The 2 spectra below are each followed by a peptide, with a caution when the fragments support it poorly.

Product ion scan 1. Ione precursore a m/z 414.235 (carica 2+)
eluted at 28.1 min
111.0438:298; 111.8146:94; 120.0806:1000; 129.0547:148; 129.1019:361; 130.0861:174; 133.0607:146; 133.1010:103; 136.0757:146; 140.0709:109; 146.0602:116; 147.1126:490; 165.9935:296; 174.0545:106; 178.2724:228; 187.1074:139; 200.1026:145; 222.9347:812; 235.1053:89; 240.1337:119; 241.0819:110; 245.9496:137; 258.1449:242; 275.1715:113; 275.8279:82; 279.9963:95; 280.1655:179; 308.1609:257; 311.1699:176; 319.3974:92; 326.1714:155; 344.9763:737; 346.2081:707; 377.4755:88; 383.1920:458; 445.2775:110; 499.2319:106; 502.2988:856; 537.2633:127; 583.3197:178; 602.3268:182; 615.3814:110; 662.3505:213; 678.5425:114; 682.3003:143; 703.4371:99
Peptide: [Gln->pyro-Glu]-QTLGVAQK
Confidence: 0.99
Protein: Mitochondrial adenyl nucleotide antiporter SLC25A24 (Slc25a24, Q8BMD8)
Interpreted peaks: y1-H2O at 129.1019, y1-NH3 at 130.0861, y1 at 147.1126, y2-NH3 at 258.1449, y2 at 275.1715, b3-H2O at 308.1609, b3 at 326.1714, y3 at 346.2081, b4 at 383.1920, y4 at 445.2775, y5 at 502.2988, y6 at 615.3814

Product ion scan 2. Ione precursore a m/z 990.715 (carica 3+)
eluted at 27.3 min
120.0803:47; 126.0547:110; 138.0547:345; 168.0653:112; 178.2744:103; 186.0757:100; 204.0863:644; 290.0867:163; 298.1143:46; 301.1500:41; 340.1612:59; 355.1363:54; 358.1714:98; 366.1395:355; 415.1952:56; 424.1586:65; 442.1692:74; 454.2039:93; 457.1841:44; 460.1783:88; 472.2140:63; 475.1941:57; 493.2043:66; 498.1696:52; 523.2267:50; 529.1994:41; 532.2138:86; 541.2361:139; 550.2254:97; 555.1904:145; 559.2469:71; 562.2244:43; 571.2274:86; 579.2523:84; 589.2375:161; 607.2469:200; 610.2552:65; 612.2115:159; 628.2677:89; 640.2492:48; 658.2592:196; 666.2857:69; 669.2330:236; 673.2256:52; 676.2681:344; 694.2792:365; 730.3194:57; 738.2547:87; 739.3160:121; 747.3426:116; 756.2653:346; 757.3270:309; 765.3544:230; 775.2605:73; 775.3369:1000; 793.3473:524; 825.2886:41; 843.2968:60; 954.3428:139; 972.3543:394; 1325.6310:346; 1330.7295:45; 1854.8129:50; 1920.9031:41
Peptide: none found

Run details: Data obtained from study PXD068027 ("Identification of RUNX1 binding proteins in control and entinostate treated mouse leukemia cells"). The material is from Mus musculus. Protease for the digest: trypsin. Fragmentation by HCD; spectra measured on Orbitrap Fusion Lumos.